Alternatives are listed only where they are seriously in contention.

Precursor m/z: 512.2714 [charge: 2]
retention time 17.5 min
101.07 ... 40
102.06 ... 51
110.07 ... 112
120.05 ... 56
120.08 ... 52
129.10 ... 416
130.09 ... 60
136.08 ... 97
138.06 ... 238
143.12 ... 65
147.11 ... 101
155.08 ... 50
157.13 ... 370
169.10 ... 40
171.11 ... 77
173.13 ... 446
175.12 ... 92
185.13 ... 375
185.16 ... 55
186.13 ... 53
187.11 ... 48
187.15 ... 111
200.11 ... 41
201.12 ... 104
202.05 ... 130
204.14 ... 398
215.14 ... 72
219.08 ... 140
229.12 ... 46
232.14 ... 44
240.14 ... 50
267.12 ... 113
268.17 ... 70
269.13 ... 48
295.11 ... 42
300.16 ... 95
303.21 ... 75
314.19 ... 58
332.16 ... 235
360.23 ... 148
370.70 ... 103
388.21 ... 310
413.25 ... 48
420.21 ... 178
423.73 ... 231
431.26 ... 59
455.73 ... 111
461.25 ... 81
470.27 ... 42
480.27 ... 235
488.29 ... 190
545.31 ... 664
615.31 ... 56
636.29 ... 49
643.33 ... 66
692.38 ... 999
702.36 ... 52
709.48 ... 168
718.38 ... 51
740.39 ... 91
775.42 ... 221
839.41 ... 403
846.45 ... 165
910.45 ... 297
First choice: IAM[Oxidation]FGGAGVGK
ID confidence: 0.99
Alternatives: none close
PTMs: oxidation on M3; Molecular formula: C45H74N12O13S; Intensity explained: 69%; Backbone bonds with an ion: 10 of 10
Matched peaks: 120.08 (imm(F)); 129.10 (y1-H2O); 130.09 (y1-NH3); 147.11 (y1); 157.13 (a2); 185.13 (b2); 186.13 (y2-H2O); 187.11 (y2-NH3); 204.14 (y2); 219.08 (int AM[Oxidation]); 267.12 (int M[Oxidation]F-CO); 268.17 (b3-CH4SO); 295.11 (int M[Oxidation]F); 303.21 (y3); 332.16 (b3); 360.23 (y4); 388.21 (y9-CH4SO 2+); 420.21 (y9 2+); 423.73 (y10-CH4SO 2+); 431.26 (y5); 455.73 (y10 2+); 480.27 (precursor-CH4SO 2+); 488.29 (y6); 545.31 (y7); 692.38 (y8); 775.42 (y9-CH4SO); 839.41 (y9); 846.45 (y10-CH4SO); 910.45 (y10)

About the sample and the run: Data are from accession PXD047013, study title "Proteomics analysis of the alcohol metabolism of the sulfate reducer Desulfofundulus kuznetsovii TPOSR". Taxonomy: Desulfofundulus sp. TPOSR. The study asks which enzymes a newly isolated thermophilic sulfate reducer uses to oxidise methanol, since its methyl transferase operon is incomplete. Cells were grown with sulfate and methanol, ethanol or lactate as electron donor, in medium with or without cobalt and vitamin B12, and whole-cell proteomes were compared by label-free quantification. Sample conditions: strain: TPOSR (DSM 110707); genome: GCF_011393055.1; material: cells; treatment: lactate (20 mM) as electron donor; time: mid-exponential phase. enzyme=trypsin. Spectra were recorded on Orbitrap Exploris 480 using HCD fragmentation.